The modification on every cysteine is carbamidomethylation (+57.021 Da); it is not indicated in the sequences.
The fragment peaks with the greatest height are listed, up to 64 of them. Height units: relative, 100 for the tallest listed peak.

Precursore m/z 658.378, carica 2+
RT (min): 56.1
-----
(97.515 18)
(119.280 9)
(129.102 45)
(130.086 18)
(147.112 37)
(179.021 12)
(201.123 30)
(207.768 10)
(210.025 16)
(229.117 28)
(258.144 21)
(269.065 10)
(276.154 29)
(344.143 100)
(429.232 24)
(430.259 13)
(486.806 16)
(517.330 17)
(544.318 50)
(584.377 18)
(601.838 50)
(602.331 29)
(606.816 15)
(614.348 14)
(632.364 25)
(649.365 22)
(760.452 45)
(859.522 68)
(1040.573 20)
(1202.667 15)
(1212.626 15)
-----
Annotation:
ion	m/z
y1 +K	147.112
y2 +E	276.154
y4 +KI	517.330
y5 +D	632.364
y6 +K	760.452
y7 +V	859.522
y7++	430.259
y8++ +I	486.806
y9++ +D	544.318
y10 +D	1202.667
y10++	601.838
b2 +ID	229.117
b3 +D	344.143
y1-H2O	129.102
y1-NH3	130.086
y2-H2O	258.144
y5-H2O	614.348
a2	201.123
prec-H2O++	649.365
Peptide call: IDDIVKDKIEK
Estimated confidence: 99%
Mods: none
Chemical formula: C58H102N14O20
Intensity explained: 77%
Backbone bonds with an ion: 9 of 10

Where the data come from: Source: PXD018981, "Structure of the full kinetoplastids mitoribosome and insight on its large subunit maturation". Species in the dataset: Leishmania tarentolae and Trypanosoma cruzi cruzi. Proteins were cut into peptides with trypsin. These spectra were measured on Q Exactive.